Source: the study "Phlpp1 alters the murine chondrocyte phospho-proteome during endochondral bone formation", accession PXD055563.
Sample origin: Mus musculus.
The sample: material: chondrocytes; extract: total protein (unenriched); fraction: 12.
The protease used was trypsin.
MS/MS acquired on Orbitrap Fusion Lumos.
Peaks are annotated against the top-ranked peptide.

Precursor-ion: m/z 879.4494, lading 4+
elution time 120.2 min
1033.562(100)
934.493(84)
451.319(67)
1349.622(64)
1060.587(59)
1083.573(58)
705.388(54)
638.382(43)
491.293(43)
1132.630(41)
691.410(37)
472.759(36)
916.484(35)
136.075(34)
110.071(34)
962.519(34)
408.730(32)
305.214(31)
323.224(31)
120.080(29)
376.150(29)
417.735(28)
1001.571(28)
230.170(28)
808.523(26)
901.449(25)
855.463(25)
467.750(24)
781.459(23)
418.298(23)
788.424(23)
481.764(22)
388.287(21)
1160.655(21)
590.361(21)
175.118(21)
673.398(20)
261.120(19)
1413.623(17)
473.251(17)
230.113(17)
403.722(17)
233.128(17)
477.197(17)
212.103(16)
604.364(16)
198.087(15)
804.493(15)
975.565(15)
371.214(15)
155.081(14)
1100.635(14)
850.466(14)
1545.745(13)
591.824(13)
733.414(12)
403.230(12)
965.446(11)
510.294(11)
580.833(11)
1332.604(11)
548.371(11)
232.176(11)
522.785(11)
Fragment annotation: {"y1": 175.12, "y3^2": 212.10, "y8": 965.45, "y12": 1413.62, "b1": 491.29, "b2": 590.36, "b3": 705.39, "b5": 934.49, "b6": 1033.56, "b7": 1132.63, "y8-CH4SO": 901.45, "y12-CH4SO": 1349.62, "y14-CH4SO": 1545.75, "b4-H2O": 788.42, "b5-H2O": 916.48, "internal-PYD": 376.15, "internal-PYDT": 477.20, "immonium Y": 136.08, "cleaved tag": 305.21}
Best candidate: (tmtpro)-WVDTQVVLALPYDTPVPGYMNNTVNTM(ox)R 85% / (tmtpro)-WVDTQVVLALPYDTPVPGYM(ox)NNTVNTMR 5%
PTMs: a TMTpro tag on the N-terminus and oxidation on M27 | Chemical formula: C151[13C]7H245N37[15N]2O47S2 | Precursor mass error: +2.5 ppm | Bond coverage: 10 of 27 | Precursor neutral mass: 3513.768 Da